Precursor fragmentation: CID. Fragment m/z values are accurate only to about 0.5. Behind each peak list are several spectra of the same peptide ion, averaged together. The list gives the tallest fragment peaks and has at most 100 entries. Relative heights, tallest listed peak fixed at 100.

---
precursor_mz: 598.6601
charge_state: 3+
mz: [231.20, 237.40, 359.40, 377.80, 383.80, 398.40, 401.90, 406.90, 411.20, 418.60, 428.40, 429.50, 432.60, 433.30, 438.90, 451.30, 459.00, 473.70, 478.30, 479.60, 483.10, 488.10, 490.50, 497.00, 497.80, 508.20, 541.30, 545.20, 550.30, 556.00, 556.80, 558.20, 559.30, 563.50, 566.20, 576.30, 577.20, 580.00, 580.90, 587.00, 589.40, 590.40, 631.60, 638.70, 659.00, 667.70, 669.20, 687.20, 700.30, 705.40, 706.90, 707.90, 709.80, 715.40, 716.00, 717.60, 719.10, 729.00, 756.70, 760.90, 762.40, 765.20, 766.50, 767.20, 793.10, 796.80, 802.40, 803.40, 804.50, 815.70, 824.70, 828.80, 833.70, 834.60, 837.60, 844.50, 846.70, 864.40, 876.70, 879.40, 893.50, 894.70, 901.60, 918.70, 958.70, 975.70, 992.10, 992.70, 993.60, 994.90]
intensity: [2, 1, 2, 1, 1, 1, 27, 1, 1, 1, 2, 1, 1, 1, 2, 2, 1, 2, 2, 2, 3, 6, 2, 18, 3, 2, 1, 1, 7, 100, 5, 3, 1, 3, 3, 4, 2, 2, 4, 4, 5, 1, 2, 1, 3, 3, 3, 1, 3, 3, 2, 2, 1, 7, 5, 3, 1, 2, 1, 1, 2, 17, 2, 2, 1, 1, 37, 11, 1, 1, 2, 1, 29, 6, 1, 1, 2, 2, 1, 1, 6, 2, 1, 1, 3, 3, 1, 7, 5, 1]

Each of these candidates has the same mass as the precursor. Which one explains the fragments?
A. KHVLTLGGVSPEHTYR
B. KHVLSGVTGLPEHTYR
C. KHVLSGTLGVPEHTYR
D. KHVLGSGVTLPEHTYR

Choose C, KHVLSGTLGVPEHTYR. b and y ions matched: 14 for A, 16 for B, 21 for C and 17 for D.

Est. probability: 0.99
Explained peaks: 401.90: y6^2, 451.30: y7^2, 497.00: b10^2, 556.00: y15^3, 558.20: y4-18, 559.30: y4-18 13C, 576.30: y4, 587.00: y10^2, 659.00: y12^2, 715.40: y13^2, 765.20: y14^2, 802.40: y6, 803.40: y6 13C, 833.70: y15^2, 893.50: b9, 992.70: b10, 993.60: b10 13C